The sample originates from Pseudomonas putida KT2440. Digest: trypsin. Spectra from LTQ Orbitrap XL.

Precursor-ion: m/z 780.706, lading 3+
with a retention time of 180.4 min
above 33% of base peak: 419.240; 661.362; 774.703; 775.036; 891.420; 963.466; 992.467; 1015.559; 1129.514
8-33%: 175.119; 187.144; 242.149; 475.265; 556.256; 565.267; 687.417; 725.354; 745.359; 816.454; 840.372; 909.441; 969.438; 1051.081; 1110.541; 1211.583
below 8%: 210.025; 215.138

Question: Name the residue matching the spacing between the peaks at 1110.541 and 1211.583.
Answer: The residue matching the gap of 101.042 is threonine (T), residue mass 101.048.

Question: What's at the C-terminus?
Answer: Arginine, written R.

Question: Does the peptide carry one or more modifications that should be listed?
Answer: None.

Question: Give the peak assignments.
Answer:
175.119 → y1
419.240 → y3
556.256 → y9-H2O^2+
565.267 → y9^2+
661.362 → y5
725.354 → b12^2+
745.359 → b6
774.703 → precursor-H2O^3+
775.036 → precursor-NH3^3+
840.372 → b14^2+
891.420 → y7
963.466 → b8
992.467 → y8
1110.541 → b9
1129.514 → y9
1211.583 → b10

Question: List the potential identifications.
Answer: RFSPEQFAFTHTDDLEPFR [99%]